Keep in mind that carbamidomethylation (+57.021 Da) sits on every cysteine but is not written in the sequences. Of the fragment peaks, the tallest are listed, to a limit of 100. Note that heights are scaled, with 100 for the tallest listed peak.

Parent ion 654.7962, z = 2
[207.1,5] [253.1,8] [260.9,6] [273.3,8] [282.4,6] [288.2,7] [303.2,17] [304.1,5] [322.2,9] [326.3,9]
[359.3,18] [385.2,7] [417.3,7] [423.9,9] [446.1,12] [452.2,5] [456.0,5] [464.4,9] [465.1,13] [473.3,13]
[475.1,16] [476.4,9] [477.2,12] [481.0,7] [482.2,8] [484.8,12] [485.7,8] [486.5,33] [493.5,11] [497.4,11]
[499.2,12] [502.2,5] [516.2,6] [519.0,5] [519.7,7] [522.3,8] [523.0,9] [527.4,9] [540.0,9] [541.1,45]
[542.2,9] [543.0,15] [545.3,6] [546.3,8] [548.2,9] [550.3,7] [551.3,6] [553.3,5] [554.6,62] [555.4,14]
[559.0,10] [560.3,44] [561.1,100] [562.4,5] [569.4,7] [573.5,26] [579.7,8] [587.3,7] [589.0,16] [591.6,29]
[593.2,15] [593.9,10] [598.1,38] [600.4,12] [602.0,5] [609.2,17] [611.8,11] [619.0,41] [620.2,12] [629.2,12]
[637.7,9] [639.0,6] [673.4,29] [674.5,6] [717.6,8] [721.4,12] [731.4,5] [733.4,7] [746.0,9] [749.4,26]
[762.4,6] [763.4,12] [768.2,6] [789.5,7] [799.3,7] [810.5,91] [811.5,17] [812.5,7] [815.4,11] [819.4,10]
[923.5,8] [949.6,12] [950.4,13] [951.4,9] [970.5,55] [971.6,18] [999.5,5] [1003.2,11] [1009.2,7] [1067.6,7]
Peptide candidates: {"NSHCHLSNSPR": "99%"}
Modifications: only the fixed ones
Mass error: -0.8 ppm
Matched intensity: 35%
Bond coverage: 8 of 10
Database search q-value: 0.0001
From protein: Laminin subunit alpha-4 (LAMA4, Q16363)
Taxon: Homo sapiens
Marked peaks: 359.3: y(3)+; 473.3: y(4)+; 560.3: y(5)+; 673.4: y(6)+; 810.5: y(7)+; 970.5: y(8)+; 554.6: y(9)++; 598.1: y(10)++; 499.2: b(4)+; 749.4: b(6)+; 950.4: b(8)+; 322.2: b(3)-NH3+; 482.2: b(4)-NH3+; 731.4: b(6)-H2O+; 819.4: b(7)-NH3+; 721.4: a(6)+; 674.5: y(6)+ iso1; 811.5: y(7)+ iso1; 951.4: b(8)+ iso1; 971.6: y(8)+ iso1

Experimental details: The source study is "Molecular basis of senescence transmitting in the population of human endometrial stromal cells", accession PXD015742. The origin of the sample is Homo sapiens. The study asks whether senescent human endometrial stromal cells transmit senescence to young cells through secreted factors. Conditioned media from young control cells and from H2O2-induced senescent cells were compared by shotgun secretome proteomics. Experimental condition: strain: endometrial stromal cells from menstrual blood; material: conditioned medium (secretome); treatment: sublethal H2O2 oxidative stress (senescent); time: 7 days after oxidative stress; medium: serum-free DMEM/F12, 16 h conditioning. For digestion, trypsin was used. What were the spectra measured on? LTQ Orbitrap Velos. Fragment masses are of low resolution, good to about 0.5 m/z.